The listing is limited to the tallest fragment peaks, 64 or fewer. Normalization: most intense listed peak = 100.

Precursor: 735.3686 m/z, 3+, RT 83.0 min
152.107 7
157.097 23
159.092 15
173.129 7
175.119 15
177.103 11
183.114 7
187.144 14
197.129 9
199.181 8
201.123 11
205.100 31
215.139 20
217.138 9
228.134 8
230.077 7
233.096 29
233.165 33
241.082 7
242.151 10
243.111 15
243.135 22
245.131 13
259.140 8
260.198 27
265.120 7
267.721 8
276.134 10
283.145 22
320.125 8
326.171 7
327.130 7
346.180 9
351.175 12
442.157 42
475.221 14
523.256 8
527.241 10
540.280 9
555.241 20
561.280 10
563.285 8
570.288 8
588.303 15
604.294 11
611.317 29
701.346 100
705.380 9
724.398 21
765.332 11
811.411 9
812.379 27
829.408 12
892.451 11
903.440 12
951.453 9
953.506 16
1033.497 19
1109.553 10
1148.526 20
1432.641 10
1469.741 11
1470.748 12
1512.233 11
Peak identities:
m/z 205.100: a2
m/z 233.096: b2
m/z 260.198: y2
m/z 320.125: int(DGF)
m/z 327.130: int(PND)
m/z 346.180: b3
m/z 351.175: y6²⁺
m/z 442.157: int(PNDD)
m/z 475.221: b4
m/z 555.241: int(PNDDI)
m/z 588.303: b5
m/z 604.294: y5
m/z 701.346: y6
m/z 812.379: y7-NH3
m/z 829.408: y7
m/z 1033.497: y9
m/z 1148.526: y10
Proposed sequence: TMLELLNQLDGFQPNDDIK
ID confidence: secure, 99%
Mods: none
Precursor error: +0.4 ppm
Share of listed intensity explained: 41%
Measured neutral mass: 2203.084 Da

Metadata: Proteins were subjected to digestion with trypsin. For these spectra the fragmentation method was HCD.